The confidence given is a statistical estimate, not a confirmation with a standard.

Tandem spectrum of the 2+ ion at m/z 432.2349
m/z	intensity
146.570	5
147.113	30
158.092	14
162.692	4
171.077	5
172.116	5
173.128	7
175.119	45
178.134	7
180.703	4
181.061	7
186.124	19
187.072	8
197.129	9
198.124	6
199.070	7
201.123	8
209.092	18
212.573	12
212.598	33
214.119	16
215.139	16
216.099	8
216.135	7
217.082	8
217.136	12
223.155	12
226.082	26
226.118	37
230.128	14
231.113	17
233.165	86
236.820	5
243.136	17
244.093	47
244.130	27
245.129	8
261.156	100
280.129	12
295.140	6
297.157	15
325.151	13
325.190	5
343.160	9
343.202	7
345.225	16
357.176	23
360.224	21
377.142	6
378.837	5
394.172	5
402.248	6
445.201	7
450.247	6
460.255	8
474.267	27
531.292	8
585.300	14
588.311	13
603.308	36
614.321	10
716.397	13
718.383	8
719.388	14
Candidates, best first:
- FLENVNK, probability 99%
Calculated monoisotopic mass: 862.4549 Da
Intensity explained: 40%
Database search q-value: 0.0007
Protein: Proline-rich protein 12 (PRR12, Q9ULL5)
Neutral mass: 862.455 Da
Annotation:
146.570	5	?
147.113	30	y1
158.092	14	?
162.692	4	?
171.077	5	?
172.116	5	?
173.128	7	?
175.119	45	?
178.134	7	?
180.703	4	?
181.061	7	?
186.124	19	?
187.072	8	?
197.129	9	?
198.124	6	?
199.070	7	?
201.123	8	?
209.092	18	?
212.573	12	?
212.598	33	?
214.119	16	?
215.139	16	?
216.099	8	?
216.135	7	?
217.082	8	?
217.136	12	?
223.155	12	?
226.082	26	?
226.118	37	?
230.128	14	?
231.113	17	?
233.165	86	a2
236.820	5	?
243.136	17	?
244.093	47	?
244.130	27	y2-NH3
245.129	8	?
261.156	100	b2
280.129	12	?
295.140	6	?
297.157	15	?
325.151	13	internal ENV-H2O
325.190	5	?
343.160	9	internal ENV
343.202	7	y3-NH3
345.225	16	?
357.176	23	internal LEN
360.224	21	y3
377.142	6	?
378.837	5	?
394.172	5	?
402.248	6	?
445.201	7	?
450.247	6	?
460.255	8	?
474.267	27	y4
531.292	8	?
585.300	14	b5-H2O
588.311	13	?
603.308	36	b5
614.321	10	?
716.397	13	y6
718.383	8	?
719.388	14	?

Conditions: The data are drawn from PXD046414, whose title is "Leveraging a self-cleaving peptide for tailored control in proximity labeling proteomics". The sample was obtained from Homo sapiens. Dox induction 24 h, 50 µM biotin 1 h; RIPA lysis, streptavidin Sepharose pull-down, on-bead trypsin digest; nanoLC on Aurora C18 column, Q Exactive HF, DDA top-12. Sample details: material: cells; extract: streptavidin pull-down of biotinylated proteins. Digested with trypsin. Measurements were performed with Q Exactive HF as the instrument. Where isotope peaks gave a fragment's charge, it was converted to its singly charged m/z.